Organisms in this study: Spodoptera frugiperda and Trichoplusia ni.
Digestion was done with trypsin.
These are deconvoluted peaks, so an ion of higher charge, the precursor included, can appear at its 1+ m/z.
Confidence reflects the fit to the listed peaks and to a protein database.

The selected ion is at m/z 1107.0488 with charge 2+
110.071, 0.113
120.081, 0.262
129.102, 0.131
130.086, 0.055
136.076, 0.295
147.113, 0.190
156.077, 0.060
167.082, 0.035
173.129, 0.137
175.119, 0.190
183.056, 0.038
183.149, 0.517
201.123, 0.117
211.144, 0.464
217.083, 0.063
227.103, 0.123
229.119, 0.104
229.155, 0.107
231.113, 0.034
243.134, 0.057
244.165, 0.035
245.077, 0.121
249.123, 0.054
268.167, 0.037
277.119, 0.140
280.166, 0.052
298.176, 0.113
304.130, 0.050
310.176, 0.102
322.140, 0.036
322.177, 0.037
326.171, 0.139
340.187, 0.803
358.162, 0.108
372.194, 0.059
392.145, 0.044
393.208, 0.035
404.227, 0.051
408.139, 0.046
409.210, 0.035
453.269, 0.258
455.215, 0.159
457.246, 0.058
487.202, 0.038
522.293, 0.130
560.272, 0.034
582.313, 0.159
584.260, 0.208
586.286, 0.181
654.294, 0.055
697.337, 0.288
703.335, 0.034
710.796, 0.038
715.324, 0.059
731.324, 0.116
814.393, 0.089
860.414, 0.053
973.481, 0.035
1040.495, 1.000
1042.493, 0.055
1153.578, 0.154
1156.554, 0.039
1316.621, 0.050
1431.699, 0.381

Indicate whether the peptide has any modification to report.
No reportable modification.

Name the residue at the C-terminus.
K (lysine).

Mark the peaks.
m/z 147.113: y1 +K
m/z 310.176: y2 +Y
m/z 457.246: y3 +F
m/z 586.286: y4 +E
m/z 715.324: y5 +E
m/z 814.393: y6 +V
m/z 1040.495: y8 +PE
m/z 1153.578: y9 +I
m/z 201.123: b2 +SL
m/z 298.176: b3 +P
m/z 129.102: y1-H2O
m/z 130.086: y1-NH3
m/z 280.166: b3-H2O
m/z 522.293: b5-H2O
m/z 173.129: a2
m/z 322.177: int PLE-H2O
m/z 326.171: int PEV
m/z 340.187: int PLE
m/z 358.162: int LED
m/z 408.139: int EDY
m/z 453.269: int LPLE
m/z 455.215: int PEVE
m/z 487.202: int ELED
m/z 582.313: int PLELE
m/z 584.260: int PEVEE
m/z 697.337: int PLELED
m/z 731.324: int PEVEEF
m/z 120.081: immonium F
m/z 136.076: immonium Y

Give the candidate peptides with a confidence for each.
SLPLELEDYIPEVEEFYK (confidence 99%)

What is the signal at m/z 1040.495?
The ion at m/z 1040.495 is y8, corresponding to the last 8 residues (PEVEEFYK), charge 1+.

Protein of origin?
Cullin-5 (SFRICE_001665, A0A2H1VHL8, Spodoptera frugiperda), residues 550 to 567; number of other genes with the same peptide: 1.

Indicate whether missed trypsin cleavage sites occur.
Missed sites: 0.

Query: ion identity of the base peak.
m/z 1040.495 is labelled y8, which refers to the last 8 residues (PEVEEFYK), charge 1+.